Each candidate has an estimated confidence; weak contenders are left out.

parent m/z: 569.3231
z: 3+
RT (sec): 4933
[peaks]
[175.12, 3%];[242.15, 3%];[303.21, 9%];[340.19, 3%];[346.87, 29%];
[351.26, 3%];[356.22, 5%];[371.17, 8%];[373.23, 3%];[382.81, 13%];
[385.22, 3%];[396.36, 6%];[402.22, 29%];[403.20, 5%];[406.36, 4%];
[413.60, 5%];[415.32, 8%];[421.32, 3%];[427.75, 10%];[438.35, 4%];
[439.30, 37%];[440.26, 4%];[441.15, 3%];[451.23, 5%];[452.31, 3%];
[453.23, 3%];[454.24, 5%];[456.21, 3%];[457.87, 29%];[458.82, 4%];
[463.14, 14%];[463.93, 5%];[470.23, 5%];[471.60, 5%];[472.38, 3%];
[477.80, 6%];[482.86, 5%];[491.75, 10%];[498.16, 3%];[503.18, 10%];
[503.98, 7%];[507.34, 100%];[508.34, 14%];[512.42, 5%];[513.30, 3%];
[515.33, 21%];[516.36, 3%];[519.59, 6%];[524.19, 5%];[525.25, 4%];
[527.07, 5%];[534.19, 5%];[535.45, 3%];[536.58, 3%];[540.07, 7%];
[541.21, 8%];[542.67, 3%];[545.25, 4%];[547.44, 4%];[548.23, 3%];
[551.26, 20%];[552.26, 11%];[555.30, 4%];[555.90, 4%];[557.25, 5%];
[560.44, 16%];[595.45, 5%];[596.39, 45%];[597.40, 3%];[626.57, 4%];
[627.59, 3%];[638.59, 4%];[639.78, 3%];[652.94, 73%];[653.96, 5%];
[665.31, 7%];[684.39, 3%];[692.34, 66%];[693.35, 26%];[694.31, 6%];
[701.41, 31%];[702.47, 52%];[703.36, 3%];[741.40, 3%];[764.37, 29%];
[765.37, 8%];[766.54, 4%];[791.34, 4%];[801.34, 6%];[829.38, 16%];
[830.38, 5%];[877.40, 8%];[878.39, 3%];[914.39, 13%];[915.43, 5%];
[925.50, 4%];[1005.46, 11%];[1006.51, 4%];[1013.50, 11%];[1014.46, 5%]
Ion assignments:
| m/z | ion |
|---|---|
| 175.12 | y1 |
| 303.21 | y2 |
| 402.22 | y3 |
| 515.33 | y4 |
| 701.41 | y5 |
| 829.38 | y6 |
| 665.31 | b4 |
| 764.37 | b5 |
| 382.81 | b5++ |
| 877.40 | b6 |
| 439.30 | b6++ |
| 1005.46 | b7 |
| 503.18 | b7++ |
| 596.39 | b8++ |
| 652.94 | b9++ |
| 702.47 | b10++ |
| 385.22 | y3-NH3 |
| 684.39 | y5-NH3 |
| 463.14 | b2 or y7-NH3++ |
| 403.20 | y3 M+1 |
| 516.36 | y4 M+1 |
| 765.37 | b5 M+1 |
| 830.38 | y6 M+1 |
| 878.39 | b6 M+1 |
| 1006.51 | b7 M+1 |
Peptide matches:
- (tmtpro)-TGSDVLQWIVQR: 0.99
PTMs: a TMTpro tag on the N-terminus; Elemental formula: C70[13C]7H125N19[15N]2O22; Precursor error: -0.5 ppm; Backbone bonds with an ion: 8 of 11; Protein: Regulator of G-protein signaling 9 (RGS9, O75916); Order not fixed by the main ion series: T1-D4

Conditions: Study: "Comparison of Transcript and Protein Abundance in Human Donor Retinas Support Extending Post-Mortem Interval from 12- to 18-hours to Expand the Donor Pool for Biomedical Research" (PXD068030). The sample originates from Homo sapiens. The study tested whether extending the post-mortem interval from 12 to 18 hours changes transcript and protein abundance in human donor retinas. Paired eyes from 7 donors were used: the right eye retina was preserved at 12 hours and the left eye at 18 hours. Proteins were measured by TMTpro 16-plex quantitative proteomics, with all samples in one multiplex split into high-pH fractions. The sample: material: retina (macular punch inferior to fovea); mixed in multiplex: post-mortem interval 12 h and 18 h, 7 donors; fraction: high pH fraction 31% acetonitrile. Digest: trypsin. Note that the data were acquired on Orbitrap Eclipse with CID fragmentation. Fragment m/z values are accurate only to about 0.5.